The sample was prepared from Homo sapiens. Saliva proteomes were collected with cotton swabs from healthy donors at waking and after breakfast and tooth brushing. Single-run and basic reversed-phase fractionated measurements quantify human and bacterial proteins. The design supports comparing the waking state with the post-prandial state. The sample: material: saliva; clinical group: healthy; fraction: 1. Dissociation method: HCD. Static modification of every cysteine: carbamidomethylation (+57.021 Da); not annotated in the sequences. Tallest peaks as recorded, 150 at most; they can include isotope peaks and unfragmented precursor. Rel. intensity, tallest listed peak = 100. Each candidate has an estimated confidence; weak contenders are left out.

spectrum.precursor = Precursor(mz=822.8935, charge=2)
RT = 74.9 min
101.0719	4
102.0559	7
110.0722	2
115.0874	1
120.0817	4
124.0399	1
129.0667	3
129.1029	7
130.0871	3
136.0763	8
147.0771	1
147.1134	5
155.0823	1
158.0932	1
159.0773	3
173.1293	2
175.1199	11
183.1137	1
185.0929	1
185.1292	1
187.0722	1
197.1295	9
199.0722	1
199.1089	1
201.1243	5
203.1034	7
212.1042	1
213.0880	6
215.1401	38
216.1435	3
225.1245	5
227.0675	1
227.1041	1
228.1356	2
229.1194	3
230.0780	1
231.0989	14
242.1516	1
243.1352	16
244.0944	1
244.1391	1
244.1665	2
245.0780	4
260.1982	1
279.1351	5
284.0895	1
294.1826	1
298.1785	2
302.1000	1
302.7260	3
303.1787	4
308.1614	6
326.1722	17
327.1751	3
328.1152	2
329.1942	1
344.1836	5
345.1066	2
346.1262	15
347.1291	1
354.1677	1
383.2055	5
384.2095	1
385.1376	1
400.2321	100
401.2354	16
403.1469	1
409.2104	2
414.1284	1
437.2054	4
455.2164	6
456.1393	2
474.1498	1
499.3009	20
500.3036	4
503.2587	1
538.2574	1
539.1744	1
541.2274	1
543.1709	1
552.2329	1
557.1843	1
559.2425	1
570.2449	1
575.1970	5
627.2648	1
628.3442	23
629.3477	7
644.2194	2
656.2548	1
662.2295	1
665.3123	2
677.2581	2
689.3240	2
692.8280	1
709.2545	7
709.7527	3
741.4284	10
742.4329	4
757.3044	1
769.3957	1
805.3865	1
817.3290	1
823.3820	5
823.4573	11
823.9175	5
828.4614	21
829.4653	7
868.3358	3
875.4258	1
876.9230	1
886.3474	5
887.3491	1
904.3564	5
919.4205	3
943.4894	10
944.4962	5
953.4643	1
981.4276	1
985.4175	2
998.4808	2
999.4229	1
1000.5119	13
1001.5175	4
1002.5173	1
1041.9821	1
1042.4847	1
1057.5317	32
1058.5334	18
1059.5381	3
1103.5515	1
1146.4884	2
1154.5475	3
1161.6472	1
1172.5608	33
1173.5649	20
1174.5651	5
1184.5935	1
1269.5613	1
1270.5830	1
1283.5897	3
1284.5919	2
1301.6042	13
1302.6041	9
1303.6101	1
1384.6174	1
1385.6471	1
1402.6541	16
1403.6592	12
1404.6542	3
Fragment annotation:
175.1199 → y1 +R
303.1787 → y3 +GA
400.2321 → y4 +P
499.3009 → y5 +V
628.3442 → y6 +E
741.4284 → y7 +I
828.4614 → y8 +S
943.4894 → y9 +D
1000.5119 → y10 +G
1057.5317 → y11 +G
1172.5608 → y12 +D
1301.6042 → y13 +E
1402.6541 → y14 +T
243.1352 → b2 +EI
344.1836 → b3 +T
817.3290 → b8
904.3564 → b9 +S
1146.4884 → b11 +IE
158.0932 → y1-17
383.2055 → y4-17
1154.5475 → y12-18
1283.5897 → y13-18
692.8280 → y14-18^2
225.1245 → b2-18
326.1722 → b3-18
455.2164 → b4-18
570.2449 → b5-18
627.2648 → b6-18
886.3474 → b9-18
999.4229 → b10-18
102.0559 → a1
215.1401 → a2
101.0719 → internal GA-28
129.0667 → internal GA
155.0823 → internal PG
173.1293 → internal SI-28
183.1137 → internal SI-18
197.1295 → internal VP
201.1243 → internal SI
203.1034 → internal TE-28
213.0880 → internal TE-18
227.0675 → internal ED-18
229.1194 → internal EV
230.0780 → internal DGG
231.0989 → internal TE
245.0780 → internal ED
284.0895 → internal EDG-18
302.1000 → internal EDG
328.1152 → internal TED-18
345.1066 → internal DGGD
346.1262 → internal TED
403.1469 → internal TEDG
216.1435 → a2 M+1
244.1391 → b2 M+1
327.1751 → b3-18 M+1
347.1291 → internal TED M+1
384.2095 → y4-17 M+1
401.2354 → y4 M+1
500.3036 → y5 M+1
629.3477 → y6 M+1
742.4329 → y7 M+1
829.4653 → y8 M+1
887.3491 → b9-18 M+1
944.4962 → y9 M+1
1001.5175 → y10 M+1
1002.5173 → y10 M+2
1058.5334 → y11 M+1
1059.5381 → y11 M+2
1173.5649 → y12 M+1
1174.5651 → y12 M+2
1284.5919 → y13-18 M+1
1302.6041 → y13 M+1
1303.6101 → y13 M+2
1403.6592 → y14 M+1
1404.6542 → y14 M+2
Candidate: EITEDGGDSIEVPGAR (confidence 99%)
Modifications: none
Formula: C67H109N19O29
Precursor error: +5.2 ppm
Intensity explained: 80%
Bonds covered: 13 of 15
Protein: Serpin B5 (SERPINB5, P36952)
Taxon: Homo sapiens
Order not shown by the fragments: E1-I2, G14-A15